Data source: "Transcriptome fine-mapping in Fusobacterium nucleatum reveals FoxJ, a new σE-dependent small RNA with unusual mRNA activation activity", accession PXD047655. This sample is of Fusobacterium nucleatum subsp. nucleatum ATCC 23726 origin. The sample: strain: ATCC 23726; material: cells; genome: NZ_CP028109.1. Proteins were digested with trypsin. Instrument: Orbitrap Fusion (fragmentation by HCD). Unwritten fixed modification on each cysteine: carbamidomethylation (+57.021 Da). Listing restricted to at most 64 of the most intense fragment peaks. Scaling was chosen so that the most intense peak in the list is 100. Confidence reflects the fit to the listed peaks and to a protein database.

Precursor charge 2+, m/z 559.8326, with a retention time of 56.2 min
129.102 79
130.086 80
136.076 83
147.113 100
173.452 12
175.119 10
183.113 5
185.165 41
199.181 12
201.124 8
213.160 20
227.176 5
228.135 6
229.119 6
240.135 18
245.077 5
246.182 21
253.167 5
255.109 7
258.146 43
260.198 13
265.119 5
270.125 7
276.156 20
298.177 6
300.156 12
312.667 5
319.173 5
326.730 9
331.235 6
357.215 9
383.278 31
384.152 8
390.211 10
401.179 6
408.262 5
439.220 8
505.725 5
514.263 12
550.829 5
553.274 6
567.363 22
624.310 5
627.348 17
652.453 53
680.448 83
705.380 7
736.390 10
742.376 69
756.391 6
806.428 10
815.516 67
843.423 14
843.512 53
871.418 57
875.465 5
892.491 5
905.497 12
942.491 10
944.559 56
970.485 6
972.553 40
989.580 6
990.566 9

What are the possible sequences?
LLRPSLYEK (firm, 99%)

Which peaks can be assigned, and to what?
147.113 y1; 276.156 y2; 439.220 y3; 736.390 y6; 892.491 y7; 227.176 b2; 383.278 b3; 567.363 b5; 680.448 b6; 843.512 b7; 972.553 b8; 129.102 y1-H2O; 130.086 y1-NH3; 258.146 y2-H2O; 875.465 y7-NH3; 199.181 a2; 652.453 a6; 815.516 a7; 944.559 a8; 550.829 prec-H2O++; 183.113 int SL-H2O; 201.124 int SL; 298.177 int PSL; 136.076 immonium Y

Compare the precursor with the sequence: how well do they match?
The deviation from the calculated m/z of 559.8320 is +1.0 ppm.

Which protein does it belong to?
Uncharacterized protein (HMPREF0397_1129, D5RD44), residues 176 to 184.

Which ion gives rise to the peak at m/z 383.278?
m/z 383.278 is identified as b3, representing the first 3 residues (LLR), charge 1+.